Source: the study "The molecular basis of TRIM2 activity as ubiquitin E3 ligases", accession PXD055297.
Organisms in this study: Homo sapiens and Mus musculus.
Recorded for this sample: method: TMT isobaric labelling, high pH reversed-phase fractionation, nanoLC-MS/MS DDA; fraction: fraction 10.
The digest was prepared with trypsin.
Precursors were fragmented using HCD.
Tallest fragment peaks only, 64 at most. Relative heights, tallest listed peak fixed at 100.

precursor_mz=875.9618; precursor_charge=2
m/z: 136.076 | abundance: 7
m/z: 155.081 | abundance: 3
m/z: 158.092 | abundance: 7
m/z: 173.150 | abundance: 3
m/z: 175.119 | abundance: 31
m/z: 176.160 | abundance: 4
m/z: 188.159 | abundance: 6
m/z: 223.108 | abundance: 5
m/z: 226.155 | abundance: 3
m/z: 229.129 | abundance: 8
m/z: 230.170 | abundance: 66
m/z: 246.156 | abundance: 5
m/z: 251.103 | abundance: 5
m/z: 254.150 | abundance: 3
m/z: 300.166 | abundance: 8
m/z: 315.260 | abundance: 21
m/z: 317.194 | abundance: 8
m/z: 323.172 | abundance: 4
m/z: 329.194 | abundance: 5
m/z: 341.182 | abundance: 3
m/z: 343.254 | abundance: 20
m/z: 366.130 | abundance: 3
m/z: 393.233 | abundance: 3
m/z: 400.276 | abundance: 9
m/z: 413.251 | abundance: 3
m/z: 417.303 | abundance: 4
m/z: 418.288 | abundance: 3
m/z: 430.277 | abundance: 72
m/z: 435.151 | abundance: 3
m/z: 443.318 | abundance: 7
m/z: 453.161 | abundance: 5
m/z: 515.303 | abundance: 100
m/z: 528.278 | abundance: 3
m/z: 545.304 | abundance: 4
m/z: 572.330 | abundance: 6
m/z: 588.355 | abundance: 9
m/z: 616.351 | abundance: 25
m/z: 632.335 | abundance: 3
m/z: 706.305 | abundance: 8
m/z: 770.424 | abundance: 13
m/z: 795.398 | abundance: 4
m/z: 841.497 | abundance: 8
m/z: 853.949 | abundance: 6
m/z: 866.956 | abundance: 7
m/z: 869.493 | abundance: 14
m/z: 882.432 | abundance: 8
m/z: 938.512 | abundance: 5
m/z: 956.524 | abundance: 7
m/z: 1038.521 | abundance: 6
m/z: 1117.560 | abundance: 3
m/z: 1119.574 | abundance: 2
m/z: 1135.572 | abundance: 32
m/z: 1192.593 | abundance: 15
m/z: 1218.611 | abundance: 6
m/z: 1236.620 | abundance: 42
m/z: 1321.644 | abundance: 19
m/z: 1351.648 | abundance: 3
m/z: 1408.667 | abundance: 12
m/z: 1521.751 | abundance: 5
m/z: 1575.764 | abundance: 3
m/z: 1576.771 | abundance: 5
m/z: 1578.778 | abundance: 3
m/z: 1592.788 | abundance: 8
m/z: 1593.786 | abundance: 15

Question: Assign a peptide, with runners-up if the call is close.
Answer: (tmt)-LGDTPGVSYSDIAAR [very high, 99%]

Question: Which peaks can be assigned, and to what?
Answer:
  175.12 y1
  246.16 y2
  317.19 y3
  430.28 y4
  545.30 y5
  632.34 y6
  795.40 y7
  882.43 y8
  1038.52 y10
  1135.57 y11
  1236.62 y12
  1351.65 y13
  1408.67 y14
  343.25 b1
  400.28 b2
  515.30 b3
  616.35 b4
  770.42 b6
  869.49 b7
  956.52 b8
  1321.64 b11
  158.09 y1-17
  229.13 y2-17
  300.17 y3-17
  413.25 y4-17
  528.28 y5-17
  1117.56 y11-18
  1218.61 y12-18
  938.51 b8-18
  315.26 a1
  588.36 a4
  841.50 a7
  866.96 parent-18^2+
  155.08 internal PG
  223.11 internal SY-28
  251.10 internal SY
  254.15 internal PGV
  341.18 internal PGVS
  366.13 internal YSD
  453.16 internal SYSD
  136.08 imm Y
  230.17 intact tag

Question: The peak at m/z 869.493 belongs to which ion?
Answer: m/z: 869.493 | Ion: b7 | Description: the first 7 residues (LGDTPGV), charge 1+

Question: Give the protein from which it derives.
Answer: Vacuolar protein sorting-associated protein 16 homolog (VPS16, Q9H269, Homo sapiens), residues 511 to 525 (other genes whose proteins hold it: 1).

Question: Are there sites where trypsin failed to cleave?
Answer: No missed sites.

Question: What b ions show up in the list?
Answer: b1, b2, b3, b4, b6, b7, b8 and b11.